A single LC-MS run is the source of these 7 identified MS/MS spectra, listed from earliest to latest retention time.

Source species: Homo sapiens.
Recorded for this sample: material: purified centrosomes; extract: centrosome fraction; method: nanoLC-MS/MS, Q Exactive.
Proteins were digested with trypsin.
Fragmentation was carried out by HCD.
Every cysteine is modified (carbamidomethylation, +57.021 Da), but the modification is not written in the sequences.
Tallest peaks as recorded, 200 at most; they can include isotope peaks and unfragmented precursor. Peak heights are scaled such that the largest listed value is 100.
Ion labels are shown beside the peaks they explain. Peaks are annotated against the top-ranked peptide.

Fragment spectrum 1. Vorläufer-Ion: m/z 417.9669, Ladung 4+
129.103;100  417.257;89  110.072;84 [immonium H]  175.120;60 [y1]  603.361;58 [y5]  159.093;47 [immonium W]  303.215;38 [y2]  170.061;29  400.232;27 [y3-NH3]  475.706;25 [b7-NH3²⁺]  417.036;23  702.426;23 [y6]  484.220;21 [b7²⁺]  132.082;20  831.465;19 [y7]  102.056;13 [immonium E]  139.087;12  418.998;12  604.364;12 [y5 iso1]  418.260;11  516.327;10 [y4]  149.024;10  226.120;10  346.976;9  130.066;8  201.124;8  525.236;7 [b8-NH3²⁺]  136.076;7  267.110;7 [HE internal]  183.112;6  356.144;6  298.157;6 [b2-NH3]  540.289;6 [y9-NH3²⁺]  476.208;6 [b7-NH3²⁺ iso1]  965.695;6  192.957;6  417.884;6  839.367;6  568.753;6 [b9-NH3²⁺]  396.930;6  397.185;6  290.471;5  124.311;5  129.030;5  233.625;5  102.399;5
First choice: KWEEQHEVSVNKR
Conf.: confident, 99%
Competing matches: none
Molecular formula: C72H113N23O23
Monoisotopic mass: 1667.8380 Da
Explained intensity: 53%
Source protein: Centrosomal protein of 152 kDa (CEP152, O94986)
Location: 886-898
Neutral mass: 1667.838 Da
Order taken from the database: K1-H6, V10-N11

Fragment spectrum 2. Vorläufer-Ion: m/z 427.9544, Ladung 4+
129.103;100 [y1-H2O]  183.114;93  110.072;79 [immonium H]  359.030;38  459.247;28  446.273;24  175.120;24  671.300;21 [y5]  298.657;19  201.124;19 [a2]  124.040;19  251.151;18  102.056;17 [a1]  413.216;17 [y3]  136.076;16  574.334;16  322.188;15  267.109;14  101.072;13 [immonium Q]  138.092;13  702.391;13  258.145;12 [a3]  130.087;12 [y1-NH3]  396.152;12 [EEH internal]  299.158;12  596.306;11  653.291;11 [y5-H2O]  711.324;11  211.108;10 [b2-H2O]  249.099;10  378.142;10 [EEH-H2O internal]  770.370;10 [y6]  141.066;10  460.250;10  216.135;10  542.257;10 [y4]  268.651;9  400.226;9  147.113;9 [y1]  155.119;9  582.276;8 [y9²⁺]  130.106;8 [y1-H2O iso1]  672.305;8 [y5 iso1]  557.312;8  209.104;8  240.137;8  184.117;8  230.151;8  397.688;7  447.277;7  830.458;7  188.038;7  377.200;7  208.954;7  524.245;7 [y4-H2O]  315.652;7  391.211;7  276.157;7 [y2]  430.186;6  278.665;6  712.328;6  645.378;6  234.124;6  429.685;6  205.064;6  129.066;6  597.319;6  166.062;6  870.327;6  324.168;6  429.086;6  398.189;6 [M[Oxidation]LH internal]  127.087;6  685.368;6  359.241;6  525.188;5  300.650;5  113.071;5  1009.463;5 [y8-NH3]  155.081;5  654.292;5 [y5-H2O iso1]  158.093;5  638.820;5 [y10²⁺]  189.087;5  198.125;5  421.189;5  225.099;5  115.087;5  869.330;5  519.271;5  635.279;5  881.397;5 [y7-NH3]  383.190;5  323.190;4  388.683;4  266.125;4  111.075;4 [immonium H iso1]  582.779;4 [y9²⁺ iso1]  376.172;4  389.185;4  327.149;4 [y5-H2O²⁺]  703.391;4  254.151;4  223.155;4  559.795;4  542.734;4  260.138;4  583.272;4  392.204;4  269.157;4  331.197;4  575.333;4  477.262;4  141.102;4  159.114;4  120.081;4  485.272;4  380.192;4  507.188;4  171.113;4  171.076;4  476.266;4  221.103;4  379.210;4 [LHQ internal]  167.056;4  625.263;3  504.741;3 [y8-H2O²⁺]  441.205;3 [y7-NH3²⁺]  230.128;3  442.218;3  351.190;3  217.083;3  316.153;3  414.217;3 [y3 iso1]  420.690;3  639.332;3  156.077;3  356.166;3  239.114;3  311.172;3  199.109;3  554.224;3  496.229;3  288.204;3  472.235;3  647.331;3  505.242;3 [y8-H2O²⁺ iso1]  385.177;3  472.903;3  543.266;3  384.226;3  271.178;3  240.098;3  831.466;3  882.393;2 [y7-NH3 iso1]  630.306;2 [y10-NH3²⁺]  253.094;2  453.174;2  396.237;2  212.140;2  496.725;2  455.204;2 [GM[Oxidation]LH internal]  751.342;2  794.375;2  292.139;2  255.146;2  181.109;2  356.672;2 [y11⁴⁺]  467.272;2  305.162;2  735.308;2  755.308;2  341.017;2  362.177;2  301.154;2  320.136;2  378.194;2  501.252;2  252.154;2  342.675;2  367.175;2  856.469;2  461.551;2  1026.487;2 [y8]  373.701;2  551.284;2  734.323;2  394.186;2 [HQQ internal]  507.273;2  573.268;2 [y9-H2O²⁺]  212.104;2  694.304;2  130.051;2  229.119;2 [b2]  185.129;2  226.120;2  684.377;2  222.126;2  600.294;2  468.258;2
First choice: EVGM[Oxidation]LHQQVEEHEK
Conf.: confident, 99%
Competing matches: none
Molecular formula: C71H113N21O26S
Monoisotopic mass: 1707.7886 Da
Explained intensity: 33%
Source protein: Centrosomal protein of 63 kDa (CEP63, Q96MT8)
Location: 74-87
Neutral mass: 1707.788 Da
Order taken from the database: E1-V2

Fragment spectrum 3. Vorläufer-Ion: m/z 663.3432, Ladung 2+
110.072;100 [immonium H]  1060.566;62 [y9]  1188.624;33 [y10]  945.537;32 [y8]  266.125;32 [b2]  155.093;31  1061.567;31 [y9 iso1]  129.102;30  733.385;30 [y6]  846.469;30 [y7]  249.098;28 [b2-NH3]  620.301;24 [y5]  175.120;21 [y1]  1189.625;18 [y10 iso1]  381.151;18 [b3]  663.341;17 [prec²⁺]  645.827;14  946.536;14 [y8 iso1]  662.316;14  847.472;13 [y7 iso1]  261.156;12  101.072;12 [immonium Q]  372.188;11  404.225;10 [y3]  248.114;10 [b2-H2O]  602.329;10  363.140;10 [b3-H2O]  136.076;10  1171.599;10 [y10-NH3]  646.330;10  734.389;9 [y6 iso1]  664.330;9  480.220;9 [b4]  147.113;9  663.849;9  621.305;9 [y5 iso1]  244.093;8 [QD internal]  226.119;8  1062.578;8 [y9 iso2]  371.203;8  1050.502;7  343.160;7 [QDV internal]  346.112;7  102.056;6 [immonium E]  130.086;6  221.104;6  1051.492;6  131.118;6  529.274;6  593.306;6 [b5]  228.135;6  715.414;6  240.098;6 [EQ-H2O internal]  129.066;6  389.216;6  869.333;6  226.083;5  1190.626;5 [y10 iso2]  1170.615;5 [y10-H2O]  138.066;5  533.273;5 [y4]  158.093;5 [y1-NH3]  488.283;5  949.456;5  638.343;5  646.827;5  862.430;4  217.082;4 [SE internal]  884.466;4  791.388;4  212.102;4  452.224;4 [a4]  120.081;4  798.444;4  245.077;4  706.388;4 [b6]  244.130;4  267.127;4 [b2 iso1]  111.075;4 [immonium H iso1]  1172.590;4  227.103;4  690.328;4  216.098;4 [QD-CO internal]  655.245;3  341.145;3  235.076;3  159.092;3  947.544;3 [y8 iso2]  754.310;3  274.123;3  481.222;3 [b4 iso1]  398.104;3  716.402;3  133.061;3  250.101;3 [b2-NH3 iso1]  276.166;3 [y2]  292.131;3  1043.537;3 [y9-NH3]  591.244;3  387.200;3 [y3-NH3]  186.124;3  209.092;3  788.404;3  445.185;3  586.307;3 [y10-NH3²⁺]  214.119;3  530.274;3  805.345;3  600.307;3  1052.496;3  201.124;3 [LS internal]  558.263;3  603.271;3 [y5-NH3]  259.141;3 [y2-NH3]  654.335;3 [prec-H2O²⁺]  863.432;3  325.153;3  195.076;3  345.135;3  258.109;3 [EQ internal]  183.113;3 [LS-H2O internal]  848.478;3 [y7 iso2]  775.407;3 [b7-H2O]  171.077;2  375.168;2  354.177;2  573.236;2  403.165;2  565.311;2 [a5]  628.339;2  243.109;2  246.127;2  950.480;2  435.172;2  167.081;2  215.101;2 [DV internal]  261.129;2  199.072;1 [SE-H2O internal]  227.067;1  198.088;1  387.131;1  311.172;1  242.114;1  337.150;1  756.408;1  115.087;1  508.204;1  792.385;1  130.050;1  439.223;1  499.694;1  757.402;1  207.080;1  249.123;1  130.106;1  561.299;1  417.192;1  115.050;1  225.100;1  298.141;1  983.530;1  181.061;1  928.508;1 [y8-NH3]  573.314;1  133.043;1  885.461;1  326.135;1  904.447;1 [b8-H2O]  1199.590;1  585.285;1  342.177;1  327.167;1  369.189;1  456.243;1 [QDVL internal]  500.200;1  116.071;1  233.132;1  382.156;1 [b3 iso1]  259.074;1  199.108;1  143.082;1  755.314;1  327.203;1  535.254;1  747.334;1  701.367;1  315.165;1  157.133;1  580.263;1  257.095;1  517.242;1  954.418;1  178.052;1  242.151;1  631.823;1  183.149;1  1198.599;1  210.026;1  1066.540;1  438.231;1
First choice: HQDVLLSEQTR
Conf.: confident, 99%
Competing matches: none
Molecular formula: C55H92N18O20
Monoisotopic mass: 1324.6735 Da
Explained intensity: 59%
Source protein: Centriolin (CNTRL, Q7Z7A1)
Location: 1893-1903
Neutral mass: 1324.672 Da
Order taken from the database: none

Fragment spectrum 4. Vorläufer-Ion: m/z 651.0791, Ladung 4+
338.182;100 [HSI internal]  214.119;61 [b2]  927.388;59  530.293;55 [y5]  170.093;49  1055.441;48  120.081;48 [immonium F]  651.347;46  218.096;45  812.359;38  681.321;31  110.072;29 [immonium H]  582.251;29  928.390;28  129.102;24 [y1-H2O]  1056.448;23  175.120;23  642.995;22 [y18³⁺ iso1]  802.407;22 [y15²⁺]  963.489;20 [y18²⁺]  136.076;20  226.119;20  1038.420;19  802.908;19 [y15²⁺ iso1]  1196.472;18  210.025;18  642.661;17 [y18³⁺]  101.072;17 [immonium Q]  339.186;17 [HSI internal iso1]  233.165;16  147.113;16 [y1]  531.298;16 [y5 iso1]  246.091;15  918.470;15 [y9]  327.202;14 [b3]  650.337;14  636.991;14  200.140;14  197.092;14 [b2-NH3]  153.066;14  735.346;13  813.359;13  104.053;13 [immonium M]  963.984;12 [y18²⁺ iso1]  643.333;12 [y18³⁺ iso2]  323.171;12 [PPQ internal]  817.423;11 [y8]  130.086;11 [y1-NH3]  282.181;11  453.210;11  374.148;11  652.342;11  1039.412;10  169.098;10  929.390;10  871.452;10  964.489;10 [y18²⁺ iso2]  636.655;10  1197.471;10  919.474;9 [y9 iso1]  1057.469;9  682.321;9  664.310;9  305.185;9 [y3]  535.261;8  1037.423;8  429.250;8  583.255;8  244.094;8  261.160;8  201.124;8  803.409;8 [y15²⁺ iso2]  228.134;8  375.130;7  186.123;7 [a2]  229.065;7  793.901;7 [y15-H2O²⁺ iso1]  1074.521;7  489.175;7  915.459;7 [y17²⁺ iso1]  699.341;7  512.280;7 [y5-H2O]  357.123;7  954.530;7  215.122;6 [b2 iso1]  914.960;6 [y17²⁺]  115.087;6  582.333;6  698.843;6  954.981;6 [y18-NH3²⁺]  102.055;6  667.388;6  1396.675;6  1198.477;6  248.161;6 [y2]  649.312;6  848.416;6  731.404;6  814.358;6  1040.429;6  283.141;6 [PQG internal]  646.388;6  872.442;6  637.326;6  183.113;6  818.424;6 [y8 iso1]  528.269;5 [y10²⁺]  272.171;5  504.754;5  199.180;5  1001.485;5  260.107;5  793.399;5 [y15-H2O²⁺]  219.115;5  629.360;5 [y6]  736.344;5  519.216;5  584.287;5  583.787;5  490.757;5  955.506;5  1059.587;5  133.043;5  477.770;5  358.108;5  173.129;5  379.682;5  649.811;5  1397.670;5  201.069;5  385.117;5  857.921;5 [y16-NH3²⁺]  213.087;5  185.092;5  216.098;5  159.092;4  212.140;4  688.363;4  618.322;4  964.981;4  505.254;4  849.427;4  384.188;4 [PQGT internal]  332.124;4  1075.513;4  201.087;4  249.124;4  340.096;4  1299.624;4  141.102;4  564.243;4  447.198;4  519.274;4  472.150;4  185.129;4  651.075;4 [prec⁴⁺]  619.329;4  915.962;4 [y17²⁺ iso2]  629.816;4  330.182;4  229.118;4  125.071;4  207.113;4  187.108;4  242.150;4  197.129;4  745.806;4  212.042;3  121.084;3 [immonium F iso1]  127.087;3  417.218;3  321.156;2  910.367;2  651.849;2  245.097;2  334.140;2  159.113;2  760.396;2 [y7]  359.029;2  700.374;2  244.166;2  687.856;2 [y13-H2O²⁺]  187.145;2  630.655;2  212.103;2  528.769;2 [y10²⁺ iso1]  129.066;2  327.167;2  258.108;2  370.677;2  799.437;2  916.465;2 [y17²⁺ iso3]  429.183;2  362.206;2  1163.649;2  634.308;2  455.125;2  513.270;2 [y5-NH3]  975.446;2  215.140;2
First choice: VNLFSDPPQPNHSIHTGMVPQGTK
Conf.: confident, 99%
Competing matches: none
Molecular formula: C114H177N33O35S
Monoisotopic mass: 2600.2806 Da
Explained intensity: 37%
Source protein: Microtubule organization protein AKNA (AKNA, Q7Z591)
Location: 473-496
Neutral mass: 2600.287 Da
Order taken from the database: V1-N2, F4-D6, P8-Q9, P10-I14, P20-Q21

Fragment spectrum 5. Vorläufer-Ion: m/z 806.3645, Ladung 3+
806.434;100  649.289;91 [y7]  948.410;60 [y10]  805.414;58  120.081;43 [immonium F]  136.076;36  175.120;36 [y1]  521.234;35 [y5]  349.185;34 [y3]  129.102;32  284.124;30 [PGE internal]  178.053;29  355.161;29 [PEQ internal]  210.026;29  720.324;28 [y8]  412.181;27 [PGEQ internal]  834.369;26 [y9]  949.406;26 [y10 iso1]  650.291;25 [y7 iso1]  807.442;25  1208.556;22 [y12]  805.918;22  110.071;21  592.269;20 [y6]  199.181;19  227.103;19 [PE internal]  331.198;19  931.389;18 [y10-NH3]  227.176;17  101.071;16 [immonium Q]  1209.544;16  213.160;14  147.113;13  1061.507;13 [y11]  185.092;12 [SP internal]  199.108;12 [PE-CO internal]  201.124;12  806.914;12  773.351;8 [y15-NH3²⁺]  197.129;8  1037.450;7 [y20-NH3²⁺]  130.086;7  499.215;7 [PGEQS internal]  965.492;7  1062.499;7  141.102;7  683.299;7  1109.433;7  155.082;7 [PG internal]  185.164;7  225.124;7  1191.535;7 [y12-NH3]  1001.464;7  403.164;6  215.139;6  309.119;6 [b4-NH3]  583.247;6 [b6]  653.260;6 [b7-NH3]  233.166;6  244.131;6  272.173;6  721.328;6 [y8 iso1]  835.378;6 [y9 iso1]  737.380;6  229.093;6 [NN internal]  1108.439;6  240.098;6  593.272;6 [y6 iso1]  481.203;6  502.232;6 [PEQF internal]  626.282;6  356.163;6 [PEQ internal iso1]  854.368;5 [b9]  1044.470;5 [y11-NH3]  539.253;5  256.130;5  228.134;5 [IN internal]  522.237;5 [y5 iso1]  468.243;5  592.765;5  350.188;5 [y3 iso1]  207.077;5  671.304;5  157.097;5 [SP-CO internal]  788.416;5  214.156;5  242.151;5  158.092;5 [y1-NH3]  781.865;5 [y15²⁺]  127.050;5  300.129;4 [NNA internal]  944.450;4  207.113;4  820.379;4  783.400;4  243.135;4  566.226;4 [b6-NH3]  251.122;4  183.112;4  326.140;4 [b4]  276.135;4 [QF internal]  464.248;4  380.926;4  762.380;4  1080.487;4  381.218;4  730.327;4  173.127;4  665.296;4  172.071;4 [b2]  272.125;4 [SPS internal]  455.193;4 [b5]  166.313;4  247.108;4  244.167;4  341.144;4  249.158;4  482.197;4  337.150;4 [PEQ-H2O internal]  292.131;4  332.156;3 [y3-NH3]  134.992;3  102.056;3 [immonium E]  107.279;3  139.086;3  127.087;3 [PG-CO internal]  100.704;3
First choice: GNPGEQSPSPEQFINNAGAGDSSR isolated at M+1
Conf.: probable, 90%
Competing matches: none
Molecular formula: C98H150N32O40
Monoisotopic mass: 2415.0687 Da
Explained intensity: 51%
Source protein: Centrosomal protein of 41 kDa (CEP41, Q9BYV8)
Location: 113-136
Neutral mass: 2416.072 Da (M+1 peak)
Order taken from the database: G1-N2, P3-G4, S7-S9, P10-Q12, G20-D21

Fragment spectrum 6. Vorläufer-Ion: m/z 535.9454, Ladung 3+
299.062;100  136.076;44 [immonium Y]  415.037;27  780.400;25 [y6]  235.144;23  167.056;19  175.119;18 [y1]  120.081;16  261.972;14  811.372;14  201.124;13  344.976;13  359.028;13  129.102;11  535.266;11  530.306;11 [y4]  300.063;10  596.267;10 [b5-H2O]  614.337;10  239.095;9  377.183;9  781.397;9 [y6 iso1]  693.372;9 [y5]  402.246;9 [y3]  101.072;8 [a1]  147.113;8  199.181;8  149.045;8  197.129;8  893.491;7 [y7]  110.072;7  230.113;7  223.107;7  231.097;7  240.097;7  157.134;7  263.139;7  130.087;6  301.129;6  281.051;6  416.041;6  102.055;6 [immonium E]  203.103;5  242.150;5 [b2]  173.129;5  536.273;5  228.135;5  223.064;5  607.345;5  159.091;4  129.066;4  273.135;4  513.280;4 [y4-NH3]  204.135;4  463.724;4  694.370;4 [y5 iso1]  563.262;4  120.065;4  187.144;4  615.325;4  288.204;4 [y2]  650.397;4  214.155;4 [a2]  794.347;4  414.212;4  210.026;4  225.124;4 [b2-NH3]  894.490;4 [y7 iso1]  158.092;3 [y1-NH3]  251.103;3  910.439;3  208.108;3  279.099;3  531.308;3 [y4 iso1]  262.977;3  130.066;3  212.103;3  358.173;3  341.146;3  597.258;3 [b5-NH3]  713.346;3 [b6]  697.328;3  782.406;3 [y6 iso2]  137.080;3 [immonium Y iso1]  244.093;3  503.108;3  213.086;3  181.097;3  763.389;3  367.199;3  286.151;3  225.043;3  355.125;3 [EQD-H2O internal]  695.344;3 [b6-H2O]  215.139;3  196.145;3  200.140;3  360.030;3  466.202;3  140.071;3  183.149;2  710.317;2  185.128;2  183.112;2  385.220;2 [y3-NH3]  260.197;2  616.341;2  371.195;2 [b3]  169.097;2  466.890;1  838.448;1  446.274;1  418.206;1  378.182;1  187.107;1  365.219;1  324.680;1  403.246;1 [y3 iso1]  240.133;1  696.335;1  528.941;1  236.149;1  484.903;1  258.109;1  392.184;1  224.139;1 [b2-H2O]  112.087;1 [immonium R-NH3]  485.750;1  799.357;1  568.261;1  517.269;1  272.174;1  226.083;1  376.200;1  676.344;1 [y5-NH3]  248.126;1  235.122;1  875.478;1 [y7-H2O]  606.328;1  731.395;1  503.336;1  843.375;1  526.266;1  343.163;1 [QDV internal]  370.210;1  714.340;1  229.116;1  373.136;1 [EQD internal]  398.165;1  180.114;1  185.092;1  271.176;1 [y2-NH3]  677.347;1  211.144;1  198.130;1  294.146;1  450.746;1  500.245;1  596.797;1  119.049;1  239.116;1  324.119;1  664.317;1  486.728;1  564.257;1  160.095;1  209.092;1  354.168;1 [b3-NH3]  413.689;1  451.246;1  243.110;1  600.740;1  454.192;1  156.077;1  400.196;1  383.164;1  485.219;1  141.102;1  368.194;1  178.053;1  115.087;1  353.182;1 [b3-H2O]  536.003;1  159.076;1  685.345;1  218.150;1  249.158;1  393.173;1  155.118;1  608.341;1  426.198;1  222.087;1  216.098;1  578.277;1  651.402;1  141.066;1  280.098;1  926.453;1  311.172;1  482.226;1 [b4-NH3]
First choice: QLEQDVLSYQNLR
Conf.: confident, 99%
Competing matches: none
Molecular formula: C69H112N20O24
Monoisotopic mass: 1604.8158 Da
Explained intensity: 25%
Source protein: CDK5 regulatory subunit-associated protein 2 (CDK5RAP2, Q96SN8)
Location: 593-605
Neutral mass: 1604.814 Da
Order taken from the database: Q1-L2, Q4-V6

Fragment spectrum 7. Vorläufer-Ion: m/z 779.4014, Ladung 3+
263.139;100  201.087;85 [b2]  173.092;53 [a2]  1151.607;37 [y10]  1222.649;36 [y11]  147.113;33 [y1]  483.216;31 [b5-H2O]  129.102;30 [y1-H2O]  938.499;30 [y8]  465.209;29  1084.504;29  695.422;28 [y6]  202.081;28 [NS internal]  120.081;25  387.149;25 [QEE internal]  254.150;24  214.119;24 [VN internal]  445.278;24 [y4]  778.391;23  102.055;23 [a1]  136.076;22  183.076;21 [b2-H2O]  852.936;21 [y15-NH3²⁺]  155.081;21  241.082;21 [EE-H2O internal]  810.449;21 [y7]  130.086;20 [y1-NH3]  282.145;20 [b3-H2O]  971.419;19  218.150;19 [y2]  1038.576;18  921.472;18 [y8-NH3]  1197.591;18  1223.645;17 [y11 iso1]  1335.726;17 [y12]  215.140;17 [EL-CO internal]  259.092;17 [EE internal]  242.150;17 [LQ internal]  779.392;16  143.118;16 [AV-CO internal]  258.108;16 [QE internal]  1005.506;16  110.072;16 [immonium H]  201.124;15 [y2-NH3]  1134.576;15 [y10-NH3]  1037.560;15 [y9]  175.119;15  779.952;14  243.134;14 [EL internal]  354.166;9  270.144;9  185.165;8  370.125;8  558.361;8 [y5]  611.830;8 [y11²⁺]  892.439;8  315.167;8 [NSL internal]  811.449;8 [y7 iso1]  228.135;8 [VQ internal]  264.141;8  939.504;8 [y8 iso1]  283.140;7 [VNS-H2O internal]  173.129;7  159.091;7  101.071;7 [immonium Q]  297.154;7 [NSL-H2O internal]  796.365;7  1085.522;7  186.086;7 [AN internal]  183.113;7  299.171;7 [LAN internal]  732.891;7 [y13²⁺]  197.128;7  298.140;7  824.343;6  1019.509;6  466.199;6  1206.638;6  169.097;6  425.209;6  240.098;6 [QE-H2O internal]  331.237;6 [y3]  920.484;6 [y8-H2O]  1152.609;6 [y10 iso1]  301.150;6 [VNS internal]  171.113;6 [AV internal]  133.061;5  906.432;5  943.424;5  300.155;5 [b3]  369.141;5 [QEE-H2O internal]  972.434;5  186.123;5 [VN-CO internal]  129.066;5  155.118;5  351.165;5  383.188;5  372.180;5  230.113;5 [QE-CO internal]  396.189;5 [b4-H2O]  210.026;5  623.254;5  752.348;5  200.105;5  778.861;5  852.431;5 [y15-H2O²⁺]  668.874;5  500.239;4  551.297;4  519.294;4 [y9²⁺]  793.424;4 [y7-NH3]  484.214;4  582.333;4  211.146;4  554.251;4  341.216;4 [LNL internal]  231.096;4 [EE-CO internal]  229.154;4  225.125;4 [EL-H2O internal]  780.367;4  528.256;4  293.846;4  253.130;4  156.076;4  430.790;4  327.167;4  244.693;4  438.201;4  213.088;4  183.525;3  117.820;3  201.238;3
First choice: EAVNSLQEELANVQDHLNLAK isolated at M+1
Conf.: probable, 90%
Competing matches: none
Molecular formula: C99H163N29O36
Monoisotopic mass: 2334.1816 Da
Explained intensity: 60%
Source protein: Centriolin (CNTRL, Q7Z7A1)
Location: 1864-1884
Neutral mass: 2335.182 Da (M+1 peak)
Order taken from the database: E1-A2, N4-E8